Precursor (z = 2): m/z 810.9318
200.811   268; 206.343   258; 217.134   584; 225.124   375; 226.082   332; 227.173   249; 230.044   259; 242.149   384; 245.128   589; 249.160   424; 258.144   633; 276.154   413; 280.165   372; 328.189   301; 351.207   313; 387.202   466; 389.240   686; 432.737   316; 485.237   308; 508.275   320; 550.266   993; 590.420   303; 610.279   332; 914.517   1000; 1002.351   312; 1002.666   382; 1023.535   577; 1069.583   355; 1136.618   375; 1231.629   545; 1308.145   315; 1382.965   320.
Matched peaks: 225.124 -> b2-NH3 | 242.149 -> b2 | 258.144 -> y2-H2O | 276.154 -> y2 | 389.240 -> y3 | 485.237 -> b4 | 1023.535 -> y9 | 1136.618 -> y10
Putative IDs:
1. LQNELAELSAYLEK 90%
Mods: none | Formula: C72H117N17O25 | Precursor error: +5.2 ppm | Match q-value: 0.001 | Source protein: DNA-directed RNA polymerase subunit beta (rpoB, Q8KG15) | Protein positions: 361-374 | Stretches of unproven order: L1-Q2, N3-E4, A6-Y11, E13-K14

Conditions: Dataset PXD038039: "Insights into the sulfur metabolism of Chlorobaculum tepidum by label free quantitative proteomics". The sample was taken from Chlorobaculum tepidum TLS. Sample details: material: whole cell lysate; time: 40 hours post incubation. Protein digestion was performed with trypsin. Which fragmentation method? HCD.